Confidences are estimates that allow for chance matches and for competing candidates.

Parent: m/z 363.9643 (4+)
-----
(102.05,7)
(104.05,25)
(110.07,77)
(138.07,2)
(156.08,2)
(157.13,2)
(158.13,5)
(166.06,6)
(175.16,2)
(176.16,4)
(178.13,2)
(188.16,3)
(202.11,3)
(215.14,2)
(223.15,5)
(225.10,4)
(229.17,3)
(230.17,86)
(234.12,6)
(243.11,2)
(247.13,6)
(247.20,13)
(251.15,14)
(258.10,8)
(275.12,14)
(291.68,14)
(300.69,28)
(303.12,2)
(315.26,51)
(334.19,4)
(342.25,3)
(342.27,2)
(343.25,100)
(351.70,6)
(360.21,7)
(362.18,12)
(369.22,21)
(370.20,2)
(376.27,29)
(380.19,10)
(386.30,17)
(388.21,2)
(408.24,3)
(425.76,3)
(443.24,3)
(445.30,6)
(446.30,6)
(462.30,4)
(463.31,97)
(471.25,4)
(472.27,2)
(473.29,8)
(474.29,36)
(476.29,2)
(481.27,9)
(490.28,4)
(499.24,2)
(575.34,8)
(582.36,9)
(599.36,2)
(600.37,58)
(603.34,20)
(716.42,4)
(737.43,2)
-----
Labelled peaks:
* 343.25 = b_1
* 463.31 = y_2
* 230.17 = intact tag
* 110.07 = immonium H
* 600.37 = y_3
* 315.26 = a_1
* 474.29 = b_2
* 376.27 = y_1
* 300.69 = y_3^2
* 104.05 = immonium M
* 369.22 = y_4^2
* 603.34 = b_3
* 291.68 = y_3-H2O^2
* 251.15 = internal LH
* 275.12 = internal HH
* 362.18 = internal ELH-H2O
* 380.19 = internal ELH
* 582.36 = y_3-H2O
* 481.27 = y_6-H2O^2
* 575.34 = a_3
* 360.21 = y_4-H2O^2
* 102.05 = immonium E
* 446.30 = a_2
* 445.30 = y_2-H2O
* 247.13 = internal HH-CO
* 223.15 = y_2-H2O^2
* 716.42 = b_4
* 225.10 = internal HS
* 490.28 = y_6^2
* 425.76 = y_5^2
* 388.21 = internal LHH
* 737.43 = y_4
Peptide call: (tmt)-IMELHHSK(tmt)
Confidence: 99%
Mods: a TMT 6/10/11-plex tag on the N-terminus and a TMT 6/10/11-plex tag on K8
Precursor error: -3.0 ppm
Share of listed intensity explained: 86%
Bonds covered: 7 of 7
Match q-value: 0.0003
Protein: Superoxide dismutase (CTHT_0019550, G0S339)
Position in protein: 52-59

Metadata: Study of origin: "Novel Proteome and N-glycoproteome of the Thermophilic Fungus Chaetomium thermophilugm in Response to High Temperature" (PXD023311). Species of origin: Thermochaetoides thermophila. Sample details: strain: CGMCC 3.17990; material: mycelium; medium: CCM medium; time: 3 days growth; temperature: 30, 50 and 55 °C mixed in one TMT set; fraction: 11. Proteins were digested with trypsin. Data were collected with HCD fragmentation on Q Exactive Plus.